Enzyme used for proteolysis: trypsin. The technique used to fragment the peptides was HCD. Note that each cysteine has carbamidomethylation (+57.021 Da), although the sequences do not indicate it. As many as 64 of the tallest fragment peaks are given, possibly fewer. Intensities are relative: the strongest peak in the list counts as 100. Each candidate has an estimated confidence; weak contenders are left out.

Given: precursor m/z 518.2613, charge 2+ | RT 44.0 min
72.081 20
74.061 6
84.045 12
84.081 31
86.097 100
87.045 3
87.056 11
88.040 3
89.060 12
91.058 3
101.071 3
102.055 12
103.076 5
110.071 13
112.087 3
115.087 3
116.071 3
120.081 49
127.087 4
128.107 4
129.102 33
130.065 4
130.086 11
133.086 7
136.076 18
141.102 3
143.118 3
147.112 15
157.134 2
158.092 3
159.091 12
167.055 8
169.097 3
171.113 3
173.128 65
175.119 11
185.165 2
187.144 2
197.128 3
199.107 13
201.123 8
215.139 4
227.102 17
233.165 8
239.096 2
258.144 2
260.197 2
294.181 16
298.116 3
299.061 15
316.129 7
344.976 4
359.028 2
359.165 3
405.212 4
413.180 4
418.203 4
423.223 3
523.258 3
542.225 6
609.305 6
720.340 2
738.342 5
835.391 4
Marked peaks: 147.11 y1+ +K; 294.18 y2+ +F; 423.22 y3+ +E; 609.31 y4+ +W; 738.34 y5+ +E; 835.39 y6+ +P; 418.20 y6++; 201.12 b2+ +SL; 129.10 y1-H2O+; 130.09 y1-NH3+; 405.21 y3-H2O+; 720.34 y5-H2O+; 173.13 a2+; 199.11 internal PE-CO; 227.10 internal PE; 298.12 internal EW-H2O; 316.13 internal EW; 413.18 internal PEW; 542.23 internal PEWE; 84.05 imm. E-H2O; 84.08 imm. K-NH3; 86.10 imm. L/I; 102.06 imm. E; 120.08 imm. F; 159.09 imm. W
Sequence: SLPEWEFK (high, 99%)
Elemental formula: C50H70N10O14
Calculated monoisotopic mass: 1034.5073 Da
Explained intensity: 67%
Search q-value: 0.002